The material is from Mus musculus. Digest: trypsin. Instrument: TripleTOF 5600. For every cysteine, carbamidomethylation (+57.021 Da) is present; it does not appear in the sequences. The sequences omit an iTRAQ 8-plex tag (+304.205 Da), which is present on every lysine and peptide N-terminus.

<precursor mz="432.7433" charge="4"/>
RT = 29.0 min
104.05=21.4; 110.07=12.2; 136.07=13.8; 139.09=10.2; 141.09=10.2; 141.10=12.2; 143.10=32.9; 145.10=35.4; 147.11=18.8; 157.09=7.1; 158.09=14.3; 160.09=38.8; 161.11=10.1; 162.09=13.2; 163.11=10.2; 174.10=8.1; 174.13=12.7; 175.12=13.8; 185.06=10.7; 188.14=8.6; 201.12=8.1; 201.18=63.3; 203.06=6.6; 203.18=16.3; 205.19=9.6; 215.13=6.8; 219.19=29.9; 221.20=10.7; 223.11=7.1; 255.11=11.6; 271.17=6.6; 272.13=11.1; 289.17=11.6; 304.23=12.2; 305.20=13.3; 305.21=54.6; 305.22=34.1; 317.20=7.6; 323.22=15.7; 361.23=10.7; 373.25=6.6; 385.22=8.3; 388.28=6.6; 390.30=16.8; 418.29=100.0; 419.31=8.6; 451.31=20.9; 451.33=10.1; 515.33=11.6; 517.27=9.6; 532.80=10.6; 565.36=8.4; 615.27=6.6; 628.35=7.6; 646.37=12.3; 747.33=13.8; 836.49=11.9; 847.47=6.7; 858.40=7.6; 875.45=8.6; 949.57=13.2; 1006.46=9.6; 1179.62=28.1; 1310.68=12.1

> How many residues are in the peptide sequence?
Number of residues: 9.

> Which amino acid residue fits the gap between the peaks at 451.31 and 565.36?
The two peaks differ by 114.05; this matches asparagine (N), residue mass 114.04.

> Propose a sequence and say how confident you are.
#1 LMDDLDRNK | very strong

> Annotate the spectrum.
imm(M) = 104.05 | intact tag = 305.21 | y5^3+ = 317.20 | y3^2+ = 361.23 | int LDR = 385.22 | a1 = 390.30 | b1 = 418.29 | y1 = 451.31 | y6^2+ = 532.80 | y2 = 565.36 | y4 = 836.49 | y5 = 949.57 | y7 = 1179.62 | y8 = 1310.68

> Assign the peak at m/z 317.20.
Peak at m/z 317.20, assigned y5^3+: the last 5 residues (LDRNK), charge 3+.